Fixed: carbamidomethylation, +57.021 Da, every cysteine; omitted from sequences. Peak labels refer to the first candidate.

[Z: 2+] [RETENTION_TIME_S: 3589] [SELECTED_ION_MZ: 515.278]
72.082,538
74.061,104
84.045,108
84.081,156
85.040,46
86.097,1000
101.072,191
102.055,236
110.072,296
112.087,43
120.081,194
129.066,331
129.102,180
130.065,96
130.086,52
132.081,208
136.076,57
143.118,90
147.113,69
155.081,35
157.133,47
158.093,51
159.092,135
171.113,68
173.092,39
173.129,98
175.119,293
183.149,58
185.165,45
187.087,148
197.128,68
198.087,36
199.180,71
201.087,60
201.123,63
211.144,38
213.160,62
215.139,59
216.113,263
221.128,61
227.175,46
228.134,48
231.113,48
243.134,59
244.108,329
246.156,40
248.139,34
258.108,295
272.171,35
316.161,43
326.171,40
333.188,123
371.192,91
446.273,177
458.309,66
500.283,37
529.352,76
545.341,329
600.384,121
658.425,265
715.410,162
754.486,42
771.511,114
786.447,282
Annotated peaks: 175.119 [y_1 +R]; 458.309 [y_4 +AVL]; 600.384 [y_6 +AA]; 715.410 [y_7 +D]; 786.447 [y_8 +A]; 244.108 [b_2 +GW]; 158.093 [y_1-NH3]; 216.113 [a_2]; 258.108 [internal ADA]; 72.082 [immonium V]; 86.097 [immonium L/I]; 112.087 [immonium R-NH3]; 159.092 [immonium W]
Interpretation: GWADAAAVLR (99%)
Calculated monoisotopic mass: 1028.5403 Da
Explained intensity: 41%
Protein: Alanine racemase (alr, Q1CWF0)
Protein positions: 131-140
Protein's organism: Myxococcus xanthus
Residues the ladder does not order: G1-W2, A7-L9

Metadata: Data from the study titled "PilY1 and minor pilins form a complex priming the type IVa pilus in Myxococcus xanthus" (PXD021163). Species of origin: Myxococcus xanthus DK 1622. Protease for the digest: trypsin. The spectra were recorded on Q Exactive.